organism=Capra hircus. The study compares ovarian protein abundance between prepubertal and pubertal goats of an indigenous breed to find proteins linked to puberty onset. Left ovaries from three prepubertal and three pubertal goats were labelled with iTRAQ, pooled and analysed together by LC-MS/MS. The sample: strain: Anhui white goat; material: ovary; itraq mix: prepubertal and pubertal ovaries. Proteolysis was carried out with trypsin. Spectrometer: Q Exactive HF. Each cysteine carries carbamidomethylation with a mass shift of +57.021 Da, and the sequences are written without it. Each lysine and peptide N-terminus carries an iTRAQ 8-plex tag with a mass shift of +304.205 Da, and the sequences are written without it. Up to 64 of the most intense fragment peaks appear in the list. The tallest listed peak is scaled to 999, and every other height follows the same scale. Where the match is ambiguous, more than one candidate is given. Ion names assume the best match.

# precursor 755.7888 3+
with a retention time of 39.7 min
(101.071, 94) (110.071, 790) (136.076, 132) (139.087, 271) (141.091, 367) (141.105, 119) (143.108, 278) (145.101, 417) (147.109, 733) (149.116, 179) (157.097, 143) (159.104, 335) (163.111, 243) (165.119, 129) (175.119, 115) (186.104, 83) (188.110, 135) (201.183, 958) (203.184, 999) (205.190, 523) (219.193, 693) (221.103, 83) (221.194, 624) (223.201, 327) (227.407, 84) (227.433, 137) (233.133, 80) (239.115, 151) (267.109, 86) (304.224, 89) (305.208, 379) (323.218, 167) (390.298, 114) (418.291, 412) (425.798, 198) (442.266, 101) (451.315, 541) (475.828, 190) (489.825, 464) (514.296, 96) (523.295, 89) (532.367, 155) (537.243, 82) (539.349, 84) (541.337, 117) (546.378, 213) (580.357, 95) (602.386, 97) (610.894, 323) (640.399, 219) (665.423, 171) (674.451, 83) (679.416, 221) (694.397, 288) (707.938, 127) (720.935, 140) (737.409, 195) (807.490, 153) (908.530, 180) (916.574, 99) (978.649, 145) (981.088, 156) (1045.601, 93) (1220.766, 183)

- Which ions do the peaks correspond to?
  451.32 = y1, 580.36 = y2, 694.40 = y3, 807.49 = y4, 908.53 = y5, 1045.60 = y6, 523.30 = y6^2, 418.29 = b1, 425.80 = b2^2, 978.65 = b3, 489.83 = b3^2, 546.38 = b4^2, 1220.77 = b5, 610.89 = b5^2, 679.42 = b6^2, 514.30 = y6-H2O^2, 602.39 = b5-NH3^2, 720.94 = b7-H2O^2, 390.30 = a1, 101.07 = imm. Q, 110.07 = imm. H, 305.21 = intact tag

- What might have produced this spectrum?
  LKQIEHTLNEK (prob. 0.99)

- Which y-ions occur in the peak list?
  y1, y2, y3, y4, y5 and y6.